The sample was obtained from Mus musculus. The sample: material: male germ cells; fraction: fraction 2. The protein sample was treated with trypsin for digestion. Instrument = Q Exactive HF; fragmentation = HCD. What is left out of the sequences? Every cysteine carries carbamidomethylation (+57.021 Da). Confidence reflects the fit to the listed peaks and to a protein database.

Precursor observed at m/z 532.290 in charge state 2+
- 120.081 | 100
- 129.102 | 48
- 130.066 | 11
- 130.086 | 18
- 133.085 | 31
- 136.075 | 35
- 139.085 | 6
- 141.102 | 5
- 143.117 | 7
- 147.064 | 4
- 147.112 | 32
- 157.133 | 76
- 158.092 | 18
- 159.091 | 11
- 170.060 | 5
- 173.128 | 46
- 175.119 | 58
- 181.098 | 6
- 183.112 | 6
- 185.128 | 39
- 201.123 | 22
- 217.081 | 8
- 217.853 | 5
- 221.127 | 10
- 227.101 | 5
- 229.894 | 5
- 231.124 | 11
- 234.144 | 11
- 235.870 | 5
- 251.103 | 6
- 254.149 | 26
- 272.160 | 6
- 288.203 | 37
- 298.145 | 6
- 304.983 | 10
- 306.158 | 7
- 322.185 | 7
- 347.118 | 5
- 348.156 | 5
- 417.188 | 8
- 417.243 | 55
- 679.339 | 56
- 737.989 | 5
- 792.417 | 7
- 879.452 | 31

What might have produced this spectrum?
ALSIFN[+0.9840]ELR
Estimated probability: 98%

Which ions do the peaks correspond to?
m/z 120.081: F immonium
m/z 157.133: a2
m/z 158.092: y1-NH3
m/z 173.128: int LS-CO
m/z 175.119: y1
m/z 183.112: int LS-H2O
m/z 185.128: b2
m/z 201.123: int LS
m/z 254.149: b3-H2O
m/z 272.160: b3
m/z 288.203: y2
m/z 417.243: y3
m/z 679.339: y5
m/z 792.417: y6
m/z 879.452: y7

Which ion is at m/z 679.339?
Peak m/z 679.339 -> y5: the last 5 residues (FNELR), charge 1+.

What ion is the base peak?
The annotation at m/z 120.081 is F immonium, which stands for the immonium ion of phenylalanine.

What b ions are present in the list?
b2 and b3.